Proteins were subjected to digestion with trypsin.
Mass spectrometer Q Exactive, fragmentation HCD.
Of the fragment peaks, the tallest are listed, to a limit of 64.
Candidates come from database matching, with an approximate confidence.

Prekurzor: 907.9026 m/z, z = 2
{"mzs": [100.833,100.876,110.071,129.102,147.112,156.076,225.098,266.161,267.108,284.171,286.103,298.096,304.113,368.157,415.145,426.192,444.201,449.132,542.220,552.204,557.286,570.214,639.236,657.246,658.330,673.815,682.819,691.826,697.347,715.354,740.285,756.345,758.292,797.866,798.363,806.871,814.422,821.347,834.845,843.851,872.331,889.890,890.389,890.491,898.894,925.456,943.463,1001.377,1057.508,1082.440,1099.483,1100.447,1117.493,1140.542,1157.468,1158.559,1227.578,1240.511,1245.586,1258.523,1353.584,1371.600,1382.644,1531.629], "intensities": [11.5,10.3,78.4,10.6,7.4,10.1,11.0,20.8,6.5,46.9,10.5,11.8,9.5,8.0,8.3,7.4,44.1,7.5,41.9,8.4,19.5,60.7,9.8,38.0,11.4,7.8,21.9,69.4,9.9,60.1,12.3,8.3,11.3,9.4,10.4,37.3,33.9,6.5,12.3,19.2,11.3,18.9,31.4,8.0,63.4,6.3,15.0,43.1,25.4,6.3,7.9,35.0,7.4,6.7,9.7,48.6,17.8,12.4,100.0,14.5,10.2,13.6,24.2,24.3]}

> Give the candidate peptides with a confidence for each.
SDTEHSTNEVGTLC[Carbamidomethyl]HK
Chance of being right: 0.99
Other possibilities: none

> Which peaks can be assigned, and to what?
ion	m/z
Imm-H	110.071
y1-H2O	129.102
y1	147.112
int. HS	225.098
y2-H2O	266.161
int. EH	267.108
y2	284.171
b3-H2O	286.103
int. C[Carbamidomethyl]H	298.096
b3	304.113
int. TEH	368.157
b4-H2O	415.145
y3-H2O	426.192
y3	444.201
a5	542.220
b5-H2O	552.204
y4	557.286
b5	570.214
b6-H2O	639.236
b6	657.246
y5	658.330
y12-H2O 2+	682.819
y12 2+	691.826
y6-H2O	697.347
y6	715.354
b7-H2O	740.285
y13 2+	756.345
b7	758.292
y14-H2O 2+	797.866
y14-NH3 2+	798.363
y14 2+	806.871
y7	814.422
b15 2+	834.845
b8	872.331
prec-H2O 2+	898.894
y8-H2O	925.456
y8	943.463
b9	1001.377
y9	1057.508
b10-H2O	1082.440
b10	1100.447
y10-H2O	1140.542
b11	1157.468
y10	1158.559
y11-H2O	1227.578
b12-H2O	1240.511
y11	1245.586
b12	1258.523
b13-H2O	1353.584
b13	1371.600
y12	1382.644
b14	1531.629

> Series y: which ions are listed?
y1, y2, y3, y4, y5, y6, y7, y8, y9, y10, y11, y12, y13 and y14.

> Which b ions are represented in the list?
b3, b5, b6, b7, b8, b9, b10, b11, b12, b13, b14 and b15.

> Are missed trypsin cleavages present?
Zero.